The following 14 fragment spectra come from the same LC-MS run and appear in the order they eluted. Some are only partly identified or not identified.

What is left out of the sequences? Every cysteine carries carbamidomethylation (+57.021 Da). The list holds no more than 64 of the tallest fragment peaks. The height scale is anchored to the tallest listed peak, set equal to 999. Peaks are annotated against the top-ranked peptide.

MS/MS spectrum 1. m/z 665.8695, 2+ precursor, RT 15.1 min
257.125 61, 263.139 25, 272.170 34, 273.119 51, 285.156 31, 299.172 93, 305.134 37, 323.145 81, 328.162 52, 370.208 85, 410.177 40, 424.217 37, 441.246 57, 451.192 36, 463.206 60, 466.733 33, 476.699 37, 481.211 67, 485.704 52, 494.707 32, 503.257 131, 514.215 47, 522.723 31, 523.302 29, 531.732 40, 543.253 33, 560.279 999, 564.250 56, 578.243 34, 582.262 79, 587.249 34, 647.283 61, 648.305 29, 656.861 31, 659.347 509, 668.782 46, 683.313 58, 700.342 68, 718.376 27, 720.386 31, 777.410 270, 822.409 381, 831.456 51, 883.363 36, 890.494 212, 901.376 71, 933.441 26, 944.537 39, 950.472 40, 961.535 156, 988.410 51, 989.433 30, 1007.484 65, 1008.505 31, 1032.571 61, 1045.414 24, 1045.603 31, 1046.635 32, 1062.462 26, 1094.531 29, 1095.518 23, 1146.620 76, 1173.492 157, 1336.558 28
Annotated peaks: 257.125 internal NAA | 273.119 internal GNT | 285.156 internal LGN | 299.172 b3 | 370.208 b4 | 424.217 b5-NH3 | 441.246 b5 | 656.861 parent-H2O++ | 720.386 y7 | 777.410 y8 | 890.494 y9 | 961.535 y10 | 1032.571 y11 | 1146.620 y12
First choice: AINAALGNTGTTVK
Est. probability: 90%
Not ruled out: nothing close
Calculated mass: 1329.7252 Da | Termini: one end was not made by the enzyme

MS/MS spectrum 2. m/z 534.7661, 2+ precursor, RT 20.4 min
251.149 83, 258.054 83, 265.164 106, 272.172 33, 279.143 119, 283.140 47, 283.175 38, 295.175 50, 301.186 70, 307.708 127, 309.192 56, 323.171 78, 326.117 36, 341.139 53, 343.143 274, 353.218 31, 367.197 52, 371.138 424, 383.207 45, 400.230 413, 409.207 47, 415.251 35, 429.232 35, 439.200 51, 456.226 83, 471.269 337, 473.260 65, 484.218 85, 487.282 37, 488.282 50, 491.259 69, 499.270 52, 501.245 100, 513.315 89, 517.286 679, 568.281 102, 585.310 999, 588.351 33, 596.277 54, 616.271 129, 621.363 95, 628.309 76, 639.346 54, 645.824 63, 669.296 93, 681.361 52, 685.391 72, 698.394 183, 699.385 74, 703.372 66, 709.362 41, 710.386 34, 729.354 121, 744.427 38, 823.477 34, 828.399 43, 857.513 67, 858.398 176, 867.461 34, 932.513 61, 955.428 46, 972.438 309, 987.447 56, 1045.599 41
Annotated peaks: 258.054 b2 | 283.140 internal NAP | 343.143 a3 | 371.138 b3 | 383.207 y4-NH3 | 400.230 y4 | 456.226 a4 | 471.269 y5 | 484.218 b4 | 568.281 y6-NH3 | 585.310 y6 | 669.296 b6 | 681.361 y7-NH3 | 698.394 y7
First choice: CN[Ammonia-loss]LINAPAGR
Est. probability: 75%
Not ruled out: nothing close

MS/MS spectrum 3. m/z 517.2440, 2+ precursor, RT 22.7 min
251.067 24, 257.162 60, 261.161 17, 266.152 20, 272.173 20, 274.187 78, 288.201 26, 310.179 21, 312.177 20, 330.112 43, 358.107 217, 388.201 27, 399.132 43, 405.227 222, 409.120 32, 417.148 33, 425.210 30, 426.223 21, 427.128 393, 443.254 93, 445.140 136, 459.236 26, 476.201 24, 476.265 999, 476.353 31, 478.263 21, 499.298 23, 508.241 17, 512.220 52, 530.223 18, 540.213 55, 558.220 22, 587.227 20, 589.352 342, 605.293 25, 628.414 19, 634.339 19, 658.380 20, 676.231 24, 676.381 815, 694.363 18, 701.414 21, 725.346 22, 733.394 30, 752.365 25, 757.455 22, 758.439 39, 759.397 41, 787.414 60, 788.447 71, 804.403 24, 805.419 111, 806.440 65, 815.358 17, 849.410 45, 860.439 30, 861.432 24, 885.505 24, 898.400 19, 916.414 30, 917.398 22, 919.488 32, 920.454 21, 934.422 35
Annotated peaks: 257.162 y2-NH3 | 274.187 y2 | 330.112 a3 | 358.107 b3 | 388.201 y3-NH3 | 405.227 y3 | 427.128 b4-H2O | 445.140 b4 | 459.236 y4-NH3 | 476.265 y4 | 508.241 parent-H2O++ | 540.213 b5-H2O | 558.220 b5 | 589.352 y5 | 658.380 y6-H2O | 676.381 y6 | 787.414 y7-H2O | 805.419 y7
First choice: MN[Ammonia-loss]ESIAMVR
Est. probability: 60%
Not ruled out: nothing close

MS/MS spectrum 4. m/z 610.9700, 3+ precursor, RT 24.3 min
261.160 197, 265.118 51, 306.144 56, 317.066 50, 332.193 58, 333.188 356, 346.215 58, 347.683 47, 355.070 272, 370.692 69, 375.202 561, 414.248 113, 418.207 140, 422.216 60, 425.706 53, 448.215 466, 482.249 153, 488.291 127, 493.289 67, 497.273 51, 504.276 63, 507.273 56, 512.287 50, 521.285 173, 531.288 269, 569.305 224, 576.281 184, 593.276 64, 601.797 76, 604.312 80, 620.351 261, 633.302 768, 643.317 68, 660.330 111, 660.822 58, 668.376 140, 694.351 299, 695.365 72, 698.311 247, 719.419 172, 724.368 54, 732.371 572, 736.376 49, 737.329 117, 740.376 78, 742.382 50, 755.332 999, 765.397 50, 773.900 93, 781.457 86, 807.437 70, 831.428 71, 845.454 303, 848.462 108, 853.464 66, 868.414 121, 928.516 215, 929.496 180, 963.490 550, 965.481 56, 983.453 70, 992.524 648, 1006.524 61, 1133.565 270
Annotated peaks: 306.144 y5++ | 333.188 y3 | 422.216 b4 | 425.706 y8-H2O++ | 448.215 y4 | 482.249 b9++ | 493.289 a5 | 521.285 b5 | 620.351 b6 | 698.311 y6 | 719.419 b7 | 755.332 y7 | 831.428 b8-NH3 | 848.462 b8 | 868.414 y8 | 963.490 b9
First choice: LNGHVVVEDLGSYN[Deamidated]GTR
Est. probability: 99%
Not ruled out: nothing close
Calculated mass: 1829.8908 Da

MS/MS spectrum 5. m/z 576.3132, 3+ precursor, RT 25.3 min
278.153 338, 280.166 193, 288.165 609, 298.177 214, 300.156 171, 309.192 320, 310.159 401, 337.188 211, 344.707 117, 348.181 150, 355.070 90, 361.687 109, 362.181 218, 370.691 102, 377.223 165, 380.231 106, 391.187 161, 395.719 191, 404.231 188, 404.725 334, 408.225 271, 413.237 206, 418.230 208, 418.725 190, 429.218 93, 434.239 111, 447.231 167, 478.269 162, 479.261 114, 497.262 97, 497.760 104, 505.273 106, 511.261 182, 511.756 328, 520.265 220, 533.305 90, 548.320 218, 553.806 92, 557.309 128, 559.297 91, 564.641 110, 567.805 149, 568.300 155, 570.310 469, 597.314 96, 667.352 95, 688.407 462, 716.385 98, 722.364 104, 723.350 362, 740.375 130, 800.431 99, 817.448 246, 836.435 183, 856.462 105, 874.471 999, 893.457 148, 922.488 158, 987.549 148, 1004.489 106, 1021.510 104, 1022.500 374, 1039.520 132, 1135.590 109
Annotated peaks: 278.153 y2 | 280.166 internal PTV-H2O | 288.165 y5++ | 298.177 internal PTV | 300.156 internal ELG | 344.707 y6++ | 361.687 b4-H2O++ | 362.181 b4-NH3++ | 370.691 b4++ | 377.223 y3 | 413.237 internal LGEL | 418.230 b5-H2O++ | 418.725 b5-NH3++ | 429.218 internal PTVM | 447.231 b6-NH3++ | 478.269 y4 | 511.261 b7-H2O++ | 511.756 b7-NH3++ | 520.265 b7++ | 557.309 y5-H2O | 567.805 b8-H2O++ | 570.310 parent-H2O+++ | 688.407 y6 | 716.385 b11-H2O++ | 722.364 b4-H2O | 723.350 b4-NH3 | 740.375 b4 | 817.448 y7 | 836.435 b5-NH3 | 856.462 y8-H2O | 874.471 y8 | 893.457 b6-NH3 | 987.549 y9 | 1021.510 b7-H2O | 1022.500 b7-NH3 | 1039.520 b7 | 1135.590 b8-NH3
First choice: QKK[Biotin]ELGELPTVMK
Est. probability: 50%
Not ruled out: QK[Biotin]KELGELPTVMK - 40%
The site of the modification is ambiguous.

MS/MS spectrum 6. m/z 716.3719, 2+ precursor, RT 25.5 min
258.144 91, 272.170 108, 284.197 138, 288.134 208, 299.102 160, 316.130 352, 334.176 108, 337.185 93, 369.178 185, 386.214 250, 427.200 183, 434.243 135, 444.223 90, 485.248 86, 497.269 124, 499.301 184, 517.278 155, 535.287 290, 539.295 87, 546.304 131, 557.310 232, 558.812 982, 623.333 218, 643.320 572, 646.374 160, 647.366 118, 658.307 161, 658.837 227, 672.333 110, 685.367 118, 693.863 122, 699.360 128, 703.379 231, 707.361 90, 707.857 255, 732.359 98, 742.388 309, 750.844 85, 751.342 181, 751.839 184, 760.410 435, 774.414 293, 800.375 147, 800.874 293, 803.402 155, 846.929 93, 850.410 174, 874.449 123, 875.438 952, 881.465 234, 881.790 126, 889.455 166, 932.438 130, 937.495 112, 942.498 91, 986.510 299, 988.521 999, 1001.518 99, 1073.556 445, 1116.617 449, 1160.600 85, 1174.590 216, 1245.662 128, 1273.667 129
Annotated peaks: 258.144 internal EK | 272.170 y2 | 288.134 a2 | 316.130 b2 | 386.214 y3 | 427.200 b3-NH3 | 444.223 b3 | 499.301 y4 | 539.295 b4-H2O | 557.310 b4 | 558.812 y9++ | 623.333 y10++ | 646.374 y5 | 658.837 b10++ | 672.333 b5 | 707.361 parent-H2O++ | 707.857 parent-NH3++ | 760.410 y6 | 875.438 y7 | 988.521 y8 | 1116.617 y9 | 1245.662 y10
First choice: WEKLDNFINRP
Est. probability: 99%
Not ruled out: nothing close
Calculated mass: 1430.7306 Da | Termini: one end was not made by the enzyme

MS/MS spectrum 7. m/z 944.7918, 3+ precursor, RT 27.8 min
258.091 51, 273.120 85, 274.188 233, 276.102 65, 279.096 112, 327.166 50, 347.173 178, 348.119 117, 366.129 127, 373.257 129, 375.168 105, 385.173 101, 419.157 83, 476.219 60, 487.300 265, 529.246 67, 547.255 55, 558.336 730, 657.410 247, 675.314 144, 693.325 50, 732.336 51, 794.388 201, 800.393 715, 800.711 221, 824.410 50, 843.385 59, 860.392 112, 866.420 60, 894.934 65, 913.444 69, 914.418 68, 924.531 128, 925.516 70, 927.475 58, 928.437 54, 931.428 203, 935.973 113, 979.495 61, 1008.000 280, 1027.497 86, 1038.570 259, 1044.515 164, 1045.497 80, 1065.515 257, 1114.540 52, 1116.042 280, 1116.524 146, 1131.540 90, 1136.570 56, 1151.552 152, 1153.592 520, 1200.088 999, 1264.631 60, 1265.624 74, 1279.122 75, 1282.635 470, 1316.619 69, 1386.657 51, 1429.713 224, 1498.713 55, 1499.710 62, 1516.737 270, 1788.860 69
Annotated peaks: 258.091 b3-H2O | 273.120 internal SGQ | 274.188 y2 | 276.102 b3 | 347.173 a4 | 373.257 y3 | 375.168 b4 | 476.219 b5 | 487.300 y4 | 529.246 b6-H2O | 547.255 b6 | 558.336 y5 | 657.410 y6 | 675.314 b7 | 732.336 b8 | 860.392 b9 | 894.934 y17++ | 914.418 b10-NH3 | 924.531 y9 | 931.428 b10 | 1027.497 b11-NH3 | 1038.570 y10 | 1044.515 b11 | 1131.540 b12 | 1136.570 y11-NH3 | 1153.592 y11 | 1264.631 y12-H2O | 1265.624 y12-NH3 | 1279.122 y25++ | 1282.635 y12 | 1316.619 b14 | 1429.713 y13 | 1498.713 y14-H2O | 1499.710 y14-NH3 | 1516.737 y14 | 1788.860 y17
First choice: MSGVTAQGQALSGQSFEDNN[Ammonia-loss]GLVANVVR
Est. probability: 65%
Not ruled out: MSGVTAQGQALSGQSFEDN[Ammonia-loss]NGLVANVVR - 5%
The site of the modification is ambiguous.

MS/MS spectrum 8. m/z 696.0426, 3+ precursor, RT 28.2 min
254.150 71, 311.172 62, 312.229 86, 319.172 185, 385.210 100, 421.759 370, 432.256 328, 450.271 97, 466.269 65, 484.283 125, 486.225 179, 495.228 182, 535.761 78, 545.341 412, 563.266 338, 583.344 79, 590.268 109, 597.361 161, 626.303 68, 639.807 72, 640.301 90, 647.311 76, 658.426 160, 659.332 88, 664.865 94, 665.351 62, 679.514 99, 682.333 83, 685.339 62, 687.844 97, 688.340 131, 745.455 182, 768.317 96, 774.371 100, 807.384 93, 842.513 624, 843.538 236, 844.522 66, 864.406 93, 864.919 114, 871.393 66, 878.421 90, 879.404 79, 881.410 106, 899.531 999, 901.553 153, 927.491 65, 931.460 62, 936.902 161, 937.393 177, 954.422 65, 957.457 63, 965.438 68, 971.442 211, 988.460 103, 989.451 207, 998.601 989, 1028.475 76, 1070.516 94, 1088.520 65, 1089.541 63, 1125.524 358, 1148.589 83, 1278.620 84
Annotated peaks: 254.150 b3-H2O | 319.172 y3 | 421.759 y8++ | 432.256 y4 | 450.271 y9++ | 545.341 y5 | 658.426 y6 | 659.332 b7 | 745.455 y7 | 774.371 b8 | 842.513 y8 | 899.531 y9 | 971.442 b10-H2O | 989.451 b10 | 998.601 y10 | 1070.516 b11-H2O | 1088.520 b11
First choice: LSASSNVDNTVVGPSILISGR
Est. probability: 99%
Not ruled out: nothing close
Calculated mass: 2085.1066 Da | Termini: one end was not made by the enzyme

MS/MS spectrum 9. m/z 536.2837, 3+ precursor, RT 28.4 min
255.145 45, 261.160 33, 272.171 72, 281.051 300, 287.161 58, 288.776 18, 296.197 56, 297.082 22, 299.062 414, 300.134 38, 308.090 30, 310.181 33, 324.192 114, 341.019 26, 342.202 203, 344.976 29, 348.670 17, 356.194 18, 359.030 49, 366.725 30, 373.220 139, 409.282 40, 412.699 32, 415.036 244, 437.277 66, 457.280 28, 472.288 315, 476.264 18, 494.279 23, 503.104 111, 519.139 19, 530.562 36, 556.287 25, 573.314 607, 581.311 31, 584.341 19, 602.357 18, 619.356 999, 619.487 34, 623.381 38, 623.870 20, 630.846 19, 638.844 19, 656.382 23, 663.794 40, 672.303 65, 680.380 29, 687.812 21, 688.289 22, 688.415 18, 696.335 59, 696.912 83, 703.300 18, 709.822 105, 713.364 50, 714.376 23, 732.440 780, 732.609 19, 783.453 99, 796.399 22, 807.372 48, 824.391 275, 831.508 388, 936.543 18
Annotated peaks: 287.161 y4++ | 348.670 b6++ | 412.699 b7++ | 476.264 y3 | 494.279 b4 | 556.287 y4-NH3 | 573.314 y4 | 581.311 b5 | 696.335 b6 | 783.453 y6 | 796.399 a7 | 807.372 b7-NH3 | 824.391 b7
First choice: KAFFSDQPIPW[Oxidation]VR
Est. probability: 60%
Not ruled out: KAFFSDQPIP[Oxidation]WVR - 5%
The site of the modification is ambiguous.

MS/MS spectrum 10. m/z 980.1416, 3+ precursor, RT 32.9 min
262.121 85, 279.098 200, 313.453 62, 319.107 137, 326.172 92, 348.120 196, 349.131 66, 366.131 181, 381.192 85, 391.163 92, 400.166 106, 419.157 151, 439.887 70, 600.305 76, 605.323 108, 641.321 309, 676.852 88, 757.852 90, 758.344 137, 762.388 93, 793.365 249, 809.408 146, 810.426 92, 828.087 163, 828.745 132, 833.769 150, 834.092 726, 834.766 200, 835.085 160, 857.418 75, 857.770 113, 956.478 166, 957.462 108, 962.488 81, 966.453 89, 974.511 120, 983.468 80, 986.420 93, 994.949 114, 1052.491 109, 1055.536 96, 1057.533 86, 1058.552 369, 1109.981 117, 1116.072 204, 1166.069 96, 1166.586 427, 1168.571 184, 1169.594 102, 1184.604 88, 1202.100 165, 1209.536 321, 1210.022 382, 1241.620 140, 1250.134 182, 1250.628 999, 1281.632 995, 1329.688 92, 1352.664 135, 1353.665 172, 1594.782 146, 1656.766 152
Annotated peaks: 319.107 b3 | 326.172 internal PEV | 400.166 b4-H2O | 605.323 y5-H2O | 641.321 y11++ | 676.852 y12++ | 757.852 b15++ | 793.365 b16++ | 809.408 y7 | 956.478 y8 | 986.420 b10 | 1055.536 y9 | 1116.072 y21++ | 1166.586 y10-H2O | 1184.604 y10 | 1281.632 y11 | 1352.664 y12 | 1353.665 y26++ | 1594.782 y15 | 1656.766 b17
First choice: CASVAAM[Oxidation]AHAPFIGNAAPEVFGEESFLK as its M+1 isotope
Est. probability: 90%
Not ruled out: nothing close
Calculated mass: 2936.3837 Da

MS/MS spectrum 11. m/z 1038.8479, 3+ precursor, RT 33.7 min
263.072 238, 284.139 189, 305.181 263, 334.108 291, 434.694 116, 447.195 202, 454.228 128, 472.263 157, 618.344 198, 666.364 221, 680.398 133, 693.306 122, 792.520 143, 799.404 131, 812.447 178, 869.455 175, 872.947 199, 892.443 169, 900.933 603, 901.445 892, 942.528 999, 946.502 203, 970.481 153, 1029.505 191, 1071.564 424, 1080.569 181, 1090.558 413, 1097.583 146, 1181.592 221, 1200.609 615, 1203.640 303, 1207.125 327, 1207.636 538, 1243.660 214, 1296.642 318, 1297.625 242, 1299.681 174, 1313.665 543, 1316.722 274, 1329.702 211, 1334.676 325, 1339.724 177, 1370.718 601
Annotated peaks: 284.139 internal PW | 305.181 y3 | 454.228 internal EPQV | 618.344 y6 | 680.398 b6-NH3 | 812.447 b7 | 892.443 y16-NH3++ | 900.933 b16++ | 942.528 y9 | 1071.564 y10 | 1080.569 b10-NH3 | 1097.583 b10 | 1181.592 b11-NH3 | 1200.609 y11 | 1296.642 b12-NH3 | 1313.665 b12 | 1370.718 y13
First choice: QKVEVLDGDITDPWM[Oxidation]GLEEPQVEALTGK as its M+1 isotope
Est. probability: 75%
Not ruled out: QKVEVLDGDITDPW[Oxidation]MGLEEPQVEALTGK as its M+1 isotope - 10%
The site of the modification is ambiguous.

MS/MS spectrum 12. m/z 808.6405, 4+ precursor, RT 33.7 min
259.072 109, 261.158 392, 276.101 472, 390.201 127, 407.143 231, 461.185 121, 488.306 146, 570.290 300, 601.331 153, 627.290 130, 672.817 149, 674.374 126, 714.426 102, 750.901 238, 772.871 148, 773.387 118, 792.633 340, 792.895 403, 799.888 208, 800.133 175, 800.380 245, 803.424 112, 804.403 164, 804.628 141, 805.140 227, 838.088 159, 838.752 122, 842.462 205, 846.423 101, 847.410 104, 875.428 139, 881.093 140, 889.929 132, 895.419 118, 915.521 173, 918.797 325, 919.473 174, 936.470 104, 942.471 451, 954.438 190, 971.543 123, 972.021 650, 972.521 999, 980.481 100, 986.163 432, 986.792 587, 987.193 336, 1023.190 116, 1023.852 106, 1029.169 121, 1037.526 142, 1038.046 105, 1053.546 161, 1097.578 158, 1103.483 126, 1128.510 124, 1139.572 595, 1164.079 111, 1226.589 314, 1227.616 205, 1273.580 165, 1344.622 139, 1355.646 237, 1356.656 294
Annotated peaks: 259.072 b2-NH3 | 276.101 b2 | 407.143 b3 | 488.306 y4 | 674.374 y6 | 838.088 y23+++ | 881.093 y24+++ | 915.521 y8 | 918.797 y25+++ | 942.471 y26+++ | 986.163 y27+++ | 1029.169 b28+++ | 1037.526 y19++
First choice: M[Oxidation]QMALESVDHTAASIEEEAEKIQAN[Deamidated]ELVK
Est. probability: 70%
Not ruled out: MQM[Oxidation]ALESVDHTAASIEEEAEKIQAN[Deamidated]ELVK - 10%
The site of the modification is ambiguous.

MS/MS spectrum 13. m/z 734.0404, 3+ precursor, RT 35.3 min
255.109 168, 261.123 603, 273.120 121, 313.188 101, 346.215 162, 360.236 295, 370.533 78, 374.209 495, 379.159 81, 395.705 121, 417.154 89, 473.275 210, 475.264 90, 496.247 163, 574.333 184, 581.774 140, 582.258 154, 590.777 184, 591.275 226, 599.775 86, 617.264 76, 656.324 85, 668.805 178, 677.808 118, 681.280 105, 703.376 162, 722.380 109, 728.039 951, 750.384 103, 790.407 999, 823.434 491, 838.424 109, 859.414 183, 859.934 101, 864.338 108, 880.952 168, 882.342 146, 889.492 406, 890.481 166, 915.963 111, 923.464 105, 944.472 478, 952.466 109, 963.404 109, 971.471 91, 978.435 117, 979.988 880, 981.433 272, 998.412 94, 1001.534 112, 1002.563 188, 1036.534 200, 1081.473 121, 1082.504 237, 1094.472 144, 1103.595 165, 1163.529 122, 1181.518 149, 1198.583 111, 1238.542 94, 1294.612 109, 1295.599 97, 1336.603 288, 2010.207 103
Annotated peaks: 313.188 b3 | 360.236 y3 | 379.159 internal AGLD[Cation:Na] | 395.705 y7++ | 475.264 y4 | 574.333 y5 | 703.376 y6 | 728.039 parent-H2O+++ | 790.407 y7 | 859.414 y15++ | 915.963 y16++ | 944.472 y17++ | 971.471 y18-NH3++ | 979.988 y18++ | 1002.563 y9 | 1036.534 y19++ | 1103.595 y10 | 1181.518 b11-NH3 | 1294.612 b12-NH3
First choice: QLAGLDFCAVTLVSEVDGKR and a sodium ion in place of a proton (+21.982 Da), position not fixed by the fragments
Est. probability: 90%
Not ruled out: nothing close

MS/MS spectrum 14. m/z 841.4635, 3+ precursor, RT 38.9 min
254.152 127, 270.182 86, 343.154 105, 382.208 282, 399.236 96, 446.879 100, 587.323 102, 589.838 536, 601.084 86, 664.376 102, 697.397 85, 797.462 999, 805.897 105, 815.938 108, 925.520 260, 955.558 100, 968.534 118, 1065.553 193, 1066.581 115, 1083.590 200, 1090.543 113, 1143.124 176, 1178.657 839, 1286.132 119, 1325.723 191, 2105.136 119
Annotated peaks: 254.152 internal PGV | 270.182 b3 | 382.208 internal PGVQ | 399.236 y7++ | 587.323 y5 | 589.838 y11++ | 797.462 y7 | 925.520 y8 | 968.534 y18-H2O++ | 1065.553 b11-H2O | 1178.657 y11 | 1325.723 y12
First choice: VAVIGQDLADTLFPGVQPLGQNIR as its M+1 isotope
Est. probability: 90%
Not ruled out: nothing close
Calculated mass: 2520.3700 Da

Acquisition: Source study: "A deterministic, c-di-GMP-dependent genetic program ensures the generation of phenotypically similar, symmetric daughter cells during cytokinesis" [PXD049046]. Organism of origin: Myxococcus xanthus. The study asks how the diguanylate cyclase DmxA is recruited to the cell division site in Myxococcus xanthus and how its cytokinesis-timed c-di-GMP burst yields phenotypically similar daughter cells. Proximity labelling with miniTurbo-tagged baits (DmxA, FtsK) versus an sfGFP-miniTurbo control was used in cephalexin-treated cells to find divisome partners. For digestion, trypsin was used. MS2 spectra: HCD, acquired on Orbitrap Exploris 480.